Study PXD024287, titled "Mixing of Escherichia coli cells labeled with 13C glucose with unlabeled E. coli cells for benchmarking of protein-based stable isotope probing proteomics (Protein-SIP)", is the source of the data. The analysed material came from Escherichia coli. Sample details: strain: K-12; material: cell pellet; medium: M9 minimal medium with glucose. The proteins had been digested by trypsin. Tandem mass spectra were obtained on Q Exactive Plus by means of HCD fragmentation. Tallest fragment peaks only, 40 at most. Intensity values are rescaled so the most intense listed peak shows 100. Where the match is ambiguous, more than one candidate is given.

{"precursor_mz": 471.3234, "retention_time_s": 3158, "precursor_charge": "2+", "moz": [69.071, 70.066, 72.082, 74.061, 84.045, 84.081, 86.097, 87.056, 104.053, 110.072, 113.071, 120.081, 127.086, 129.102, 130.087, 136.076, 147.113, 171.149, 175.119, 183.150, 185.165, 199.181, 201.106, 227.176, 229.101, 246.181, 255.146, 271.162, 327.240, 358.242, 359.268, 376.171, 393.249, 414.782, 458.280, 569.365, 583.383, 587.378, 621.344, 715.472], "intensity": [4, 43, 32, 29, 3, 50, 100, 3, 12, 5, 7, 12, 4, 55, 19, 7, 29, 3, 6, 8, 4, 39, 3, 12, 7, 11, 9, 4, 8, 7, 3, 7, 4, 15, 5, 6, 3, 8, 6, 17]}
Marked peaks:
y(1)	147.113
y(2)	246.181
y(3)	359.268
y(5)	587.378
y(6)	715.472
y(6)++	358.242
y(7)++	414.782
b(2)	227.176
b(5)	583.383
y(1)-H2O	129.102
y(1)-NH3	130.087
y(5)-H2O	569.365
a(2)	199.181
imm. V	72.082
imm. K-NH3	84.081
imm. L/I	86.097
Rank 1: ILKDIIVK, high
Modifications: none
Chemical formula: C45H84N10O11
Theoretical neutral mass: 940.6321 Da
Precursor error: +0.2 ppm
Cleavages seen: 6 of 7
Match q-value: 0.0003
Taxon: Escherichia coli
Residues whose order the peaks leave open: D4-I5
Apparently also in the isolation window: KVVMTGPSKDNTPMFVK/4 at m/z 470.50, with b(3) 327.240, y(3) 393.249, b(4) 458.280, y(5) 621.344